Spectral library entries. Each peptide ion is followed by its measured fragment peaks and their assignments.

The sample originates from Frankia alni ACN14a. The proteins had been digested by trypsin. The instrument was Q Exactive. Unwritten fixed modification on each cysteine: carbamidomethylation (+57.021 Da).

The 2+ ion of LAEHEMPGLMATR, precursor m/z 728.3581
110.072 = 30 <imm H>
157.133 = 7 <a2>
175.119 = 22 <y1>
185.129 = 13 <b2>
221.104 = 5
239.114 = 7 <int EH-CO>
249.098 = 12 <int EH-H2O>
267.109 = 31 <int EH>
277.156 = 4
338.144 = 4 <int AEH>
347.203 = 4 <y3>
366.142 = 3
378.141 = 8 <int EHE-H2O>
380.139 = 7 <int HEM-H2O>
396.151 = 11 <int EHE>
398.149 = 5 <int HEM>
423.235 = 13 <a4>
435.243 = 4
441.222 = 5
451.229 = 15 <b4>
467.187 = 6 <int AEHE>
478.245 = 5 <y4>
552.278 = 9 <a5>
571.776 = 33 <y10++>
580.273 = 33 <b5>
598.232 = 3
627.296 = 5 <y11-H2O++>
635.313 = 4
636.298 = 7 <y11++>
648.348 = 6 <y6>
671.817 = 7 <y12++>
683.319 = 4
711.302 = 15
719.349 = 4 <precursor-H2O++>
745.402 = 100 <y7>
876.443 = 53 <y8>
987.475 = 4 <y9-H2O>
1005.485 = 46 <y9>
1142.547 = 10 <y10>
1271.585 = 3 <y11>
P(correct): 0.99

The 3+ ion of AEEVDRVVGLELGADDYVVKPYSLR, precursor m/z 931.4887
201.087 = 7 <b2>
228.171 = 7 <int VK>
300.156 = 5 <int GLE>
359.120 = 7 <int GADD>
382.227 = 9 <y6++>
472.202 = 8
562.828 = 15 <y9++>
599.309 = 8 <b11++>
620.341 = 12 <y10++>
635.352 = 100 <y5>
700.328 = 6 <b6>
741.883 = 8 <y13++>
763.447 = 48 <y6>
771.357 = 6
798.430 = 8 <y14++>
799.399 = 10 <b7>
862.515 = 67 <y7>
870.469 = 6 <a8>
898.463 = 34 <b8>
925.490 = 6 <precursor-H2O+++>
955.485 = 14 <b9>
961.585 = 32 <y8>
997.528 = 7 <y18++>
1068.569 = 31 <b10>
1124.648 = 15 <y9>
1125.635 = 10
1197.612 = 49 <b11>
1239.674 = 12 <y10>
1310.695 = 20 <b12>
1354.702 = 17 <y11>
1367.721 = 9 <b13>
1425.734 = 6 <y12>
1438.760 = 8 <b14>
1482.762 = 20 <y13>
1553.786 = 12 <b15>
1668.807 = 29 <b16>
1831.892 = 9
1832.872 = 7
1930.957 = 9 <b18>
2030.025 = 7 <b19>
P(correct): 0.98

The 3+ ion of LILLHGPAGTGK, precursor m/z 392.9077
84.081 = 5 <imm K-NH3>
86.097 = 100 <imm L/I>
110.072 = 30 <imm H>
120.081 = 2
127.087 = 3
129.102 = 10 <y1-H2O>
130.086 = 4 <y1-NH3>
143.118 = 3
147.113 = 6 <y1>
156.077 = 10
171.113 = 4
175.119 = 10
187.108 = 17 <y2-NH3>
195.088 = 6 <int HG>
199.181 = 61 <a2>
204.134 = 6 <y2>
215.103 = 3
227.175 = 16 <b2>
251.151 = 7 <int LH>
255.145 = 3
305.186 = 3
346.224 = 3
353.687 = 3 <y8-H2O++>
362.203 = 4 <y4>
362.690 = 54 <y8++>
364.235 = 9 <int LLH>
401.714 = 4
419.232 = 7 <y9++>
421.257 = 3 <int LLHG>
439.747 = 3
475.774 = 8 <y10++>
530.292 = 10 <y6>
532.315 = 3 <y11++>
569.305 = 3 <y7-H2O>
570.322 = 4
587.315 = 30 <y7>
616.382 = 5
673.401 = 8
724.374 = 14 <y8>
837.455 = 4 <y9>
P(correct): 0.99